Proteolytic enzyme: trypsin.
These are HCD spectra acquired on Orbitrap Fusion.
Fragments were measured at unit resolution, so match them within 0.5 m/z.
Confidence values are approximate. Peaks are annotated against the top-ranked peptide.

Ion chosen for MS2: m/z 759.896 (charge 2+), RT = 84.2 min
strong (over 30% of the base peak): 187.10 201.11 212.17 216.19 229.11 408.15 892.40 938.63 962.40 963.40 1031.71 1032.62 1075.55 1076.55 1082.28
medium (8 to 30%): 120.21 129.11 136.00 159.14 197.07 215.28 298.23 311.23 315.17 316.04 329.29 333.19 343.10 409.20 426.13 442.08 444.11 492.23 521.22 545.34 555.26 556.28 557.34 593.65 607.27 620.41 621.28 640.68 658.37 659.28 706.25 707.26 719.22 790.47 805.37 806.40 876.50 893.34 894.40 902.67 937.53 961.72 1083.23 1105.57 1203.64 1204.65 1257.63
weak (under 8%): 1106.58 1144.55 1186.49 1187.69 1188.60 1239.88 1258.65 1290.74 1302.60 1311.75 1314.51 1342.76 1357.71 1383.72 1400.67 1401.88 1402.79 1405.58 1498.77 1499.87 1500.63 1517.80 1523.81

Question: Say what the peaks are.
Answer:
408.15  y4
521.22  y5
620.41  y6
790.47  y8
962.40  y10
1075.55  y11
1203.64  y12
1290.74  y13
229.11  b2
316.04  b3
444.11  b4
557.34  b5
129.11  y1-H2O
1186.49  y12-NH3
298.23  b3-H2O
426.13  b4-H2O
201.11  a2
409.20  y4 M+1
963.40  y10 M+1
1076.55  y11 M+1
1204.65  y12 M+1

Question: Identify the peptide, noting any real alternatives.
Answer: DLSQIGDAVVISCAK [99%]

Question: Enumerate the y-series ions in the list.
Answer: y4, y5, y6, y8, y10, y11, y12 and y13.

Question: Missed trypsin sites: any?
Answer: Count: 0.

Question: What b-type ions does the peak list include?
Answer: b2, b3, b4 and b5.